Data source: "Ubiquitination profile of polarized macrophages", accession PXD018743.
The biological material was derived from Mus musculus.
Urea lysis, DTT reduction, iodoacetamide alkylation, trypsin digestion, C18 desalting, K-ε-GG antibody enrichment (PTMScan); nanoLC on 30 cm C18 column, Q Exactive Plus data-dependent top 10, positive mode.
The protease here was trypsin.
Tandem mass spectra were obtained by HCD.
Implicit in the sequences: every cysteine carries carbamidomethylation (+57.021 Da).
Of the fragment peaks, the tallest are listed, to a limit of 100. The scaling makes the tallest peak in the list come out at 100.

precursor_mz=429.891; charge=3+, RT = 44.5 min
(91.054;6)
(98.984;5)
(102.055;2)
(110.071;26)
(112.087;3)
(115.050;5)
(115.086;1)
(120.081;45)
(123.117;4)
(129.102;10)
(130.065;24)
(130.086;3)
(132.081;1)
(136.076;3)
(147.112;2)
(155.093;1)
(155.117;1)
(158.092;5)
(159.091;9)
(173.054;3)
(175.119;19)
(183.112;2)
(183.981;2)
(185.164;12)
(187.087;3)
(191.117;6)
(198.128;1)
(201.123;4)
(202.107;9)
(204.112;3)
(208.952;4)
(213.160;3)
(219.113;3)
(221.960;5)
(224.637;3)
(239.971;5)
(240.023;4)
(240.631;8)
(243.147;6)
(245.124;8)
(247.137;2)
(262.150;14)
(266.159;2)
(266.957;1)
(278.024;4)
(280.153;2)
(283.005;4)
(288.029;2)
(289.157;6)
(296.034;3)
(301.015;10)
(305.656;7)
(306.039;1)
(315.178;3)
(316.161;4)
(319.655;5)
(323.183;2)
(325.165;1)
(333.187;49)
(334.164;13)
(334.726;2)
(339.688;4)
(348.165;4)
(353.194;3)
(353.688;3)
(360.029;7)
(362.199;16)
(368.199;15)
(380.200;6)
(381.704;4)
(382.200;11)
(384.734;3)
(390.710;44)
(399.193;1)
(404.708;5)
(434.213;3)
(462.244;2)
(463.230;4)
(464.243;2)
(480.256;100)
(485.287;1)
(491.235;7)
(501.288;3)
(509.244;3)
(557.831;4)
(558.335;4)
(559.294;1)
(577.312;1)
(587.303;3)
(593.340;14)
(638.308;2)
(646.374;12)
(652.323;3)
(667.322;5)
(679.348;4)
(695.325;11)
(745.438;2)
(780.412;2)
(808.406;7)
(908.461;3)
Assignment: HK(gg)EWLFASR
Assignment confidence: 99%
Theoretical neutral mass: 1286.6520 Da; Explained intensity: 51%; From protein: Vacuolar protein sorting-associated protein 18 homolog (Vps18, Q8R307); Order not fixed by the main ion series: H1-K2
Identified fragments: 102.055 imm(E) | 110.071 imm(H) | 112.087 imm(R-NH3) | 120.081 imm(F) | 158.092 y1-NH3 | 159.091 imm(W) | 175.119 y1 | 191.117 int(FA-CO) | 219.113 int(FA) | 240.631 y4^2+ | 245.124 y2-NH3 | 262.150 y2 | 315.178 y3-H2O | 316.161 y3-NH3 | 333.187 y3 | 348.165 b4^2+ | 380.200 b2 | 404.708 b5^2+ | 462.244 y4-H2O | 463.230 y4-NH3 | 480.256 y4 | 491.235 b3-H2O | 509.244 b3 | 593.340 y5 | 695.325 b4 | 780.412 a5 | 808.406 b5 | 908.461 y7